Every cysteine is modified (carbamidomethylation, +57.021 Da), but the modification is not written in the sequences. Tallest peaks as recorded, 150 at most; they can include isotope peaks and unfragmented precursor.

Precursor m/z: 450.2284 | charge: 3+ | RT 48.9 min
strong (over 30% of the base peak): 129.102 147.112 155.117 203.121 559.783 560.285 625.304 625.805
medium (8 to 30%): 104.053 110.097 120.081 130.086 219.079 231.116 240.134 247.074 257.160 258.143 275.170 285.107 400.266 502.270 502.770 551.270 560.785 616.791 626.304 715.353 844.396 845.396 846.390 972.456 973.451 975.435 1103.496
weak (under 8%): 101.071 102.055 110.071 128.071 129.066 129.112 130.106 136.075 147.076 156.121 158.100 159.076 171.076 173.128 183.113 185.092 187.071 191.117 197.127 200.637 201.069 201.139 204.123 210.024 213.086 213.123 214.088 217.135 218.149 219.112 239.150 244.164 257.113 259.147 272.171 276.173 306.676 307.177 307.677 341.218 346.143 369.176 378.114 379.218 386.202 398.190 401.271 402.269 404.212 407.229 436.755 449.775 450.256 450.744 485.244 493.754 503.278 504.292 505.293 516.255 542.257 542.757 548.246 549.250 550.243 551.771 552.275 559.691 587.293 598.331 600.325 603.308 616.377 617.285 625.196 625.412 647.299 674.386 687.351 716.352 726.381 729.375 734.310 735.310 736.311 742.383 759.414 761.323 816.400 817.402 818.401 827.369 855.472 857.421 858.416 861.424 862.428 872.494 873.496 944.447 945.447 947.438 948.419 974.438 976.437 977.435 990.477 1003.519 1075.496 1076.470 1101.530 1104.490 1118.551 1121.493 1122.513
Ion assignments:
ion	m/z
y1+	147.112
y2+	275.170
y3+	404.212
y5+	603.308
y6+	759.414
y7+	872.494
y7++	436.755
y8++	502.270
y9+	1118.551
y9++	559.783
y10++	625.304
b2+	231.116
b3+	346.143
y1-H2O+	129.102
y1-NH3+	130.086
y2-H2O+	257.160
y2-NH3+	258.143
y3-H2O+	386.202
y6-NH3+	742.383
y7-NH3+	855.472
y8-NH3++	493.754
y9-NH3+	1101.530
y9-NH3++	551.270
y10-NH3++	616.791
a2+	203.121
internal MD-CO	219.079
internal MD	247.074
internal MDM	378.114
internal RAQE	485.244
internal DMIR	516.255
immonium Q	101.071
immonium E	102.055
immonium M	104.053
immonium R	129.112
y1-H2O+ M+1	130.106
a2+ M+1	204.123
y2-NH3+ M+1	259.147
y2+ M+1	276.173
y8++ M+1	502.770
y9-NH3++ M+1	551.771
y9-NH3++ M+2	552.275
y9++ M+1	560.285
y9++ M+2	560.785
y10++ M+1	625.805
y10++ M+2	626.304
y7+ M+1	873.496
Likeliest peptide: VMDMIRAQEQK
Estimated confidence: 0.99
Modified residues: none
Precursor mass error: -0.4 ppm
Intensity explained: 58%
Bonds covered: 9 of 10
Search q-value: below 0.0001
Protein: Vacuolar protein sorting-associated protein 11 homolog (VPS11, Q9H270)
Taxon: Homo sapiens
Precursor neutral mass: 1347.663 Da

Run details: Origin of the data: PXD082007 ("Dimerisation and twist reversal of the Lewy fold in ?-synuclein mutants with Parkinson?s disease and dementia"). In terms of species, the sample is from Homo sapiens. The sample: material: brain; extract: sarkosyl-insoluble fraction; clinical group: Parkinson's disease; method: label-free LC-MS/MS, Q Exactive Plus. The peptides come from proteins digested with trypsin. Peptides were fragmented with HCD.